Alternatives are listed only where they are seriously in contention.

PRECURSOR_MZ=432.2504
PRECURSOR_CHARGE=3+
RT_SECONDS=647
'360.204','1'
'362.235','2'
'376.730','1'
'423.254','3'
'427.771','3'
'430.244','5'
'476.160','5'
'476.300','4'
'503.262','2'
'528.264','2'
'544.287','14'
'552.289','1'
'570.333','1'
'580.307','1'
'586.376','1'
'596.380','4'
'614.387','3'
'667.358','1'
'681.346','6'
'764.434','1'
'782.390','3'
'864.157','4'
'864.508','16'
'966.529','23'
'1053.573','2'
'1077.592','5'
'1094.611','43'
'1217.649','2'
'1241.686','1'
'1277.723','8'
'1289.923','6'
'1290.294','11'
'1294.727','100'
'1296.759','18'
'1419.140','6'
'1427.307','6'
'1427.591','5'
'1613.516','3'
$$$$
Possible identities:
1. SLKALTHNGTPR: very strong
Precursor error: +10.8 ppm; Backbone bonds with an ion: 6 of 11; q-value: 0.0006; From protein: Ras-related GTP-binding protein C (RRAGC, Q9HB90); Species: Homo sapiens; Neutral mass: 1293.729 Da; Order not shown by the fragments: S1-L2, A4-L5, G9-R12
Fragment ions:
430.24 y4
544.29 y5
596.38 b6-H2O
614.39 b6
681.35 y6
782.39 y7
966.53 y9
1077.59 y10-NH3
1094.61 y10
1294.73 precursor

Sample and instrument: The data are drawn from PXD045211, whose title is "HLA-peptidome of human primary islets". Organism: Homo sapiens. No protease was used to prepare these peptides. Source instrument: timsTOF SCP.